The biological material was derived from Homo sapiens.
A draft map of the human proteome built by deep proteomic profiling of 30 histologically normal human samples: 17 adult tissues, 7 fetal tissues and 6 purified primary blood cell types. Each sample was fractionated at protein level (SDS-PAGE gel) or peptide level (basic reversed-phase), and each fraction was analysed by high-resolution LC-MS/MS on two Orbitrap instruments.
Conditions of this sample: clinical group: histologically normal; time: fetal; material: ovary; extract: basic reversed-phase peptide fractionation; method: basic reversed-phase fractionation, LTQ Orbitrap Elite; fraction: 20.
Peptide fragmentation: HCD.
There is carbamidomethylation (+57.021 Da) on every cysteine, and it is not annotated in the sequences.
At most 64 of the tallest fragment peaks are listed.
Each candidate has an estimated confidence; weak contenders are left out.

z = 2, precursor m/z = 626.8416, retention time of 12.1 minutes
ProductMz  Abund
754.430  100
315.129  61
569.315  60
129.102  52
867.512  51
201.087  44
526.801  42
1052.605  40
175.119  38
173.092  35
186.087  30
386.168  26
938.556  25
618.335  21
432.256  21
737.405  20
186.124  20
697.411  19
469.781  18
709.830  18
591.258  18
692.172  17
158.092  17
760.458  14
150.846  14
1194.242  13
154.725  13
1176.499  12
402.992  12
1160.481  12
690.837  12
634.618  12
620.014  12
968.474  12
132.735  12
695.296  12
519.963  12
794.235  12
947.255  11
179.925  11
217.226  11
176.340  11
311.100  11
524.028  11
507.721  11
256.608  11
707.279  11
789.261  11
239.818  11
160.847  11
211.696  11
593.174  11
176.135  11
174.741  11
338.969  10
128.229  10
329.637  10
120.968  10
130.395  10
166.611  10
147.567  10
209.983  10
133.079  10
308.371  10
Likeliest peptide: AENALGKHKER - confident
Modifications: none
Chemical formula: C52H89N19O17
Monoisotopic mass: 1251.6684 Da
Bond coverage: 8 of 10
Protein: Heterogeneous nuclear ribonucleoprotein H3 (HNRNPH3, P31942)
Protein positions: 70-80
Organism: Homo sapiens
Order not fixed by the main ion series: A1-E2, K9-E10
Marked peaks:
754.43  y6
315.13  b3
569.32  y4
867.51  y7
201.09  b2
526.80  y9^2
1052.61  y9
175.12  y1
173.09  a2
186.09  NA internal
386.17  b4
938.56  y8
432.26  y3
737.41  y6-NH3
186.12  GK internal
697.41  y5
469.78  y8^2
158.09  y1-NH3